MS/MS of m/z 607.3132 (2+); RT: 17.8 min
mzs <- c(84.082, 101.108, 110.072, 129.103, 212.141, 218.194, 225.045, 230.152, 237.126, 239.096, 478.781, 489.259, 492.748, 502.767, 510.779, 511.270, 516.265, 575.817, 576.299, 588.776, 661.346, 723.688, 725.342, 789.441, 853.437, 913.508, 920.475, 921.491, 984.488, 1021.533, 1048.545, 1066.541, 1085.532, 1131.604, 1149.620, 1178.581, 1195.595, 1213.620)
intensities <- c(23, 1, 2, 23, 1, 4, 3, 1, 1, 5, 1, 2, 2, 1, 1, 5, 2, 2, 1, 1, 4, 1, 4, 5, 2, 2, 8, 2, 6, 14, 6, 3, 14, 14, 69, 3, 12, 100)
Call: KTMKM(ox)RGQAF [0.90]
Calculated mass: 1212.6107 Da
Precursor error: +0.9 ppm
Protein match: U2 small nuclear ribonucleoprotein B'' (SNRPB2, P08579)
Identified fragments: 84.082 K-NH3 immonium, 101.108 a1, 212.141 b2-H2O, 230.152 b2, 237.126 y2, 489.259 b8^2+, 492.748 y8^2+, 516.265 b9-NH3^2+, 661.346 y6-CH4SO, 725.342 y6, 789.441 y7-CH4SO, 853.437 y7, 913.508 b8-CH4SO, 984.488 y8, 1021.533 y9-CH4SO, 1048.545 b9, 1085.532 y9, 1213.620 parent

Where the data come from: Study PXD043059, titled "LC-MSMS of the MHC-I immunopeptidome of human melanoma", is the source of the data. The sample was taken from Homo sapiens. Sample conditions: extract: MHC class I immunoprecipitated peptides. Was there a digestion step? No, the peptides were measured without protease treatment. Acquisition was done on orbitrap.